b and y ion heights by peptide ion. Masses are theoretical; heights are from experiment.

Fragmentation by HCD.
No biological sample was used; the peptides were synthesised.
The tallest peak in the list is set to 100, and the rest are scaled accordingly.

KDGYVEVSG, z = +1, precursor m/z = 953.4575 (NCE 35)
163.071 8 y2
244.129 89 b2
262.140 7 y3
301.151 19 b3
391.182 3 y4
464.214 45 b4
563.282 74 b5
692.325 100 b6
791.393 61 b7
878.425 15 b8

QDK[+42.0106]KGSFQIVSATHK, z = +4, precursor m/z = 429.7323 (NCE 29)
147.113 8 y1
244.093 3 b2
272.148 7 y5^2
284.172 19 y2
321.163 3 b8^3
321.682 3 y6^2
344.194 14 y9^3
373.205 6 y10^3
385.219 14 y3
414.198 3 b3
417.211 19 b7^2
456.257 11 y4
481.241 18 b8^2
537.783 5 b9^2
543.289 100 y5
587.814 3 y11^2
642.357 22 y6
755.441 5 y7
833.415 3 b7
961.474 6 b8

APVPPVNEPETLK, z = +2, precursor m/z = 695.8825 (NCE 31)
147.113 3 y1
169.097 13 b2
260.197 1 y2
268.166 6 b3
361.245 1 y3
365.218 2 b4
513.777 6 y9^2
562.303 100 y10^2
587.340 3 y5
830.425 2 y7
929.494 1 y8
1026.547 9 y9
1123.599 22 y10
1222.668 2 y11

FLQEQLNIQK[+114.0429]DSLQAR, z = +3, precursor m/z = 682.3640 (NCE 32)
175.119 14 y1
246.156 24 y2
261.160 32 b2
374.215 28 y3
389.218 15 b3
466.251 11 y7^2
487.299 20 y4
518.261 8 b4
530.281 9 y8^2
574.331 69 y5
586.823 15 y9^2
643.844 12 y10^2
646.320 6 b5
689.358 100 y6
700.386 11 y11^2
759.404 6 b6
764.416 5 y12^2
828.937 7 y13^2
836.439 5 b13^2
873.446 5 b7
892.966 5 y14^2
931.496 74 y7
986.531 4 b8
1059.554 79 y8
1172.638 27 y9
1286.681 34 y10
1399.765 15 y11
1527.824 5 y12

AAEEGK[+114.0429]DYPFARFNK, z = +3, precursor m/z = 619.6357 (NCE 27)
143.081 44 b2
147.113 7 y1
261.156 8 y2
272.124 17 b3
401.167 6 b4
408.224 3 y3
440.245 34 y7^2
521.777 45 y8^2
564.325 6 y4
579.291 14 y9^2
635.362 11 y5
700.359 14 y10^2
728.870 79 y11^2
782.431 16 y6
793.392 83 y12^2
815.353 9 b7
855.897 2 b14^2
857.913 100 y13^2
879.484 41 y7
893.431 23 y14^2
978.416 8 b8
1042.547 12 y8
1157.574 8 y9

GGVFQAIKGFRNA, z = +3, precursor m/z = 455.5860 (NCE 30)
115.050 6 b2
214.119 8 b3
346.696 7 y6^2
360.199 2 y3
403.238 4 y7^2
438.756 15 y8^2
502.785 16 y9^2
503.279 10 b10^2
507.267 2 y4
564.289 30 y5
576.320 100 y10^2
625.854 13 y11^2
654.365 2 y12^2
692.384 24 y6
805.468 13 y7
876.505 20 y8
1004.564 2 y9